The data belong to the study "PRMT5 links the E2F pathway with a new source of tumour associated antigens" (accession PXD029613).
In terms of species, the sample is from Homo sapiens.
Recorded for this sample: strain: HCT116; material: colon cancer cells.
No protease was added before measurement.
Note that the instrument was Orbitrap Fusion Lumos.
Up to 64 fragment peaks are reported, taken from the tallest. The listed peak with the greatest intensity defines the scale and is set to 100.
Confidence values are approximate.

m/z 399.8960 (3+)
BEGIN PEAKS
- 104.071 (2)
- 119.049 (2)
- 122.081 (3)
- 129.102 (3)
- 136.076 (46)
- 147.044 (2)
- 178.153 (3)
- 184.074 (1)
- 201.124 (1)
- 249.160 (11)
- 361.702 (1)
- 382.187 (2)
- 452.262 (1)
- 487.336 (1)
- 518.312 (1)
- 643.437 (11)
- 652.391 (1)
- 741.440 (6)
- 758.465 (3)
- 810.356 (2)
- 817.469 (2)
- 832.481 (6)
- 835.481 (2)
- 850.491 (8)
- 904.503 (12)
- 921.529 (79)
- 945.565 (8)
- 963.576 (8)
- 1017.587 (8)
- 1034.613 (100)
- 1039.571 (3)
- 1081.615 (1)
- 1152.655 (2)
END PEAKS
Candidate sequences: {"YLYDRIRKA": 0.99}
Formula: C55H88N16O14; Calculated mass: 1196.6666 Da; Error: -0.4 ppm; Matched intensity: 81%; Cleavages seen: 5 of 8; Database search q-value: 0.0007; Residues the ladder does not order: I6-A9
Ion assignments:
BEGIN PEAKS
- 104.071 (2) <unassigned>
- 119.049 (2) <unassigned>
- 122.081 (3) <unassigned>
- 129.102 (3) <unassigned>
- 136.076 (46) <immonium Y>
- 147.044 (2) <unassigned>
- 178.153 (3) <unassigned>
- 184.074 (1) <unassigned>
- 201.124 (1) <y2-NH3>
- 249.160 (11) <a2>
- 361.702 (1) <unassigned>
- 382.187 (2) <unassigned>
- 452.262 (1) <y7-H2O 2+>
- 487.336 (1) <y4>
- 518.312 (1) <unassigned>
- 643.437 (11) <y5>
- 652.391 (1) <unassigned>
- 741.440 (6) <y6-NH3>
- 758.465 (3) <y6>
- 810.356 (2) <unassigned>
- 817.469 (2) <unassigned>
- 832.481 (6) <unassigned>
- 835.481 (2) <unassigned>
- 850.491 (8) <unassigned>
- 904.503 (12) <y7-NH3>
- 921.529 (79) <y7>
- 945.565 (8) <unassigned>
- 963.576 (8) <unassigned>
- 1017.587 (8) <y8-NH3>
- 1034.613 (100) <y8>
- 1039.571 (3) <unassigned>
- 1081.615 (1) <unassigned>
- 1152.655 (2) <unassigned>
END PEAKS